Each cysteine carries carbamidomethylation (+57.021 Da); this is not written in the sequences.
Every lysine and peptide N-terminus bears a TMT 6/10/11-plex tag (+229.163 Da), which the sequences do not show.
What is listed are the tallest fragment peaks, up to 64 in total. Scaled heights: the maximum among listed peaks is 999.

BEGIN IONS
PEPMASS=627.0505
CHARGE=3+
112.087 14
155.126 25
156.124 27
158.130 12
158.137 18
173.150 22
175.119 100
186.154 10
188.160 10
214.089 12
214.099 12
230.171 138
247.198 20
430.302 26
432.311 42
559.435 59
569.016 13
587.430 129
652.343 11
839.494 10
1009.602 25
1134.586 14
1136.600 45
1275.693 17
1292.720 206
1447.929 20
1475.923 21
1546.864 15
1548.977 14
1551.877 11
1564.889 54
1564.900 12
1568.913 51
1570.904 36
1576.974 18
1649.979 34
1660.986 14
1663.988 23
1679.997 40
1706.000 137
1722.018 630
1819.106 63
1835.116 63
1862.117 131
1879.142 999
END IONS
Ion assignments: [(175.12, "y1 +R"), (652.34, "y5"), (1009.60, "y6 +K"), (1292.72, "y9 +PGE"), (587.43, "b1 +K"), (1475.92, "b7"), (1576.97, "b8 +T"), (1275.69, "y9-17"), (559.44, "a1"), (1447.93, "a7"), (1548.98, "a8"), (1879.14, "parent"), (112.09, "Imm-R-17"), (230.17, "whole tag")]
Peptide call: KPGEKTFTQR
Match confidence: very high, 99%
Lower-ranked matches: none close
Elemental formula: C76[13C]12H146N19[15N]3O22
Calculated monoisotopic mass: 1878.1296 Da
Mass error: +0.1 ppm
Explained intensity: 52%
Cleavages seen: 6 of 9
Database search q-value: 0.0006
From protein: Non-POU domain-containing octamer-binding protein (NONO, Q15233)
Measured neutral mass: 1878.130 Da

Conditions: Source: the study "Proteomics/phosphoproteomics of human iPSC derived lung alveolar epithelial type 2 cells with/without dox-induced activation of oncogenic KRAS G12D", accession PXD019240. The sample was obtained from Homo sapiens. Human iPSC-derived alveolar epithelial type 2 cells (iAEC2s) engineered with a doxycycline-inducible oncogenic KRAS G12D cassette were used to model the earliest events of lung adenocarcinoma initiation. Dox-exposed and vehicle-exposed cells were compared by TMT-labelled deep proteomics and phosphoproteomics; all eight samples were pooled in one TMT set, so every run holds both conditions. Sample conditions: strain: iPSC line with NKX2-1 GFP and SFTPC tdTomato reporters; material: iPSC-derived alveolar epithelial type 2 cells; genotype: doxycycline-inducible KRAS G12D in AAVS1; extract: whole proteome; tmt mix: doxycycline vs vehicle. Digestion of the proteins employed trypsin. Run on Q Exactive HF-X. The peak lists were processed by MaxQuant, which moves fragments of known charge to their 1+ m/z.